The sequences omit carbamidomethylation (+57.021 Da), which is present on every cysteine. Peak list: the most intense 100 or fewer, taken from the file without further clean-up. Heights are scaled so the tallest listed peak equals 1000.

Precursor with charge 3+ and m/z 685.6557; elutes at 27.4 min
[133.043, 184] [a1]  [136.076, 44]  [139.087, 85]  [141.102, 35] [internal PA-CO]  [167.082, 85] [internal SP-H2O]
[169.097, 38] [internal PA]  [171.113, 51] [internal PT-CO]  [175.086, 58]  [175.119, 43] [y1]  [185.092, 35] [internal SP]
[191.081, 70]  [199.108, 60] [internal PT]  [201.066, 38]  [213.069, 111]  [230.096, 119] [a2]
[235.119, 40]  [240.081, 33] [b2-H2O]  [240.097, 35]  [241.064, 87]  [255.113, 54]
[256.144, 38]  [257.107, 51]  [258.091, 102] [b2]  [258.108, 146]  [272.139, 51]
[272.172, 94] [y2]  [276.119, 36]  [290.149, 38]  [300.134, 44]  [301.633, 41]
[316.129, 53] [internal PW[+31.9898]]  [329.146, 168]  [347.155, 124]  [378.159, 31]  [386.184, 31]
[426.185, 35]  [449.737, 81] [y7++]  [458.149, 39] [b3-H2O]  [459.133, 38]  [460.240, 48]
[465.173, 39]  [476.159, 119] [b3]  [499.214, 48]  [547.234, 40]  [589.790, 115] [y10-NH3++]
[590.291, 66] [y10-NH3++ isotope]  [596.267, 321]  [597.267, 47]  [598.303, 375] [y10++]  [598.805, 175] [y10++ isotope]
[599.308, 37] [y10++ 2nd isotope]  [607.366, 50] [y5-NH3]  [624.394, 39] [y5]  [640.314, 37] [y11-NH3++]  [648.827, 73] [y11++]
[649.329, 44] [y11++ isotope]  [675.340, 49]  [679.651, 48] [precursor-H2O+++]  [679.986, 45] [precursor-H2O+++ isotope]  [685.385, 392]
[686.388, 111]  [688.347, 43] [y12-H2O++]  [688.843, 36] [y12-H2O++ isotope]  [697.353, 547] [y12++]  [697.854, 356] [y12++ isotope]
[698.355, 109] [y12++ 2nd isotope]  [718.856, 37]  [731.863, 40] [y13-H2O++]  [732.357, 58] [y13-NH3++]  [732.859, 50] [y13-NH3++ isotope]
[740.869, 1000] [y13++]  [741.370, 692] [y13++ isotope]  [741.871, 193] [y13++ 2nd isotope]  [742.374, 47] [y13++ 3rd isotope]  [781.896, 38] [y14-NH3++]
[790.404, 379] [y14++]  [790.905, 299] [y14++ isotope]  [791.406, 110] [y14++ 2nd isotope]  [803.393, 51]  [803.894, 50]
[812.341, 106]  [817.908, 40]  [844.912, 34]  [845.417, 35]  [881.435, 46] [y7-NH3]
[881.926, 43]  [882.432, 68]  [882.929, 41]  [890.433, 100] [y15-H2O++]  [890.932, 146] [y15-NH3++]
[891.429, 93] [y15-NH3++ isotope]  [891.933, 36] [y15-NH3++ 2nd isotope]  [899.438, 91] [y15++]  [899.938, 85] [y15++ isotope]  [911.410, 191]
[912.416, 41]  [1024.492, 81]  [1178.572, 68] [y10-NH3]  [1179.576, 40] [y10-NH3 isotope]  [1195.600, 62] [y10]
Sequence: CPW[+31.9898]VSPTPAENCPVRPR
Reliability: 0.90
Mods: dioxidation on W3; Molecular formula: C87H135N27O27S2; Precursor mass error: -0.5 ppm; Share of listed intensity explained: 67%; Backbone bonds with an ion: 10 of 16

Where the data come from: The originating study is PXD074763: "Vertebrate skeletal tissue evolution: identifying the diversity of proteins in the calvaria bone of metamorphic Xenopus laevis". The sample material stems from Xenopus laevis. Stage NF60 calvaria cleaned with collagenase/trypsin and dried, chondroitinase-treated, then extracted sequentially with 4 M guanidine (E1) and 0.5 M EDTA (E2). SP3 cleanup and trypsin digestion, reversed-phase nanoLC on UltiMate 3000 with Q Exactive HF-X, HCD. Sample conditions: material: calvaria bone (frontoparietal); time: stage NF60 (metamorphic tadpole). Proteins were digested with trypsin. Fragmentation: HCD; instrument: Q Exactive HF-X.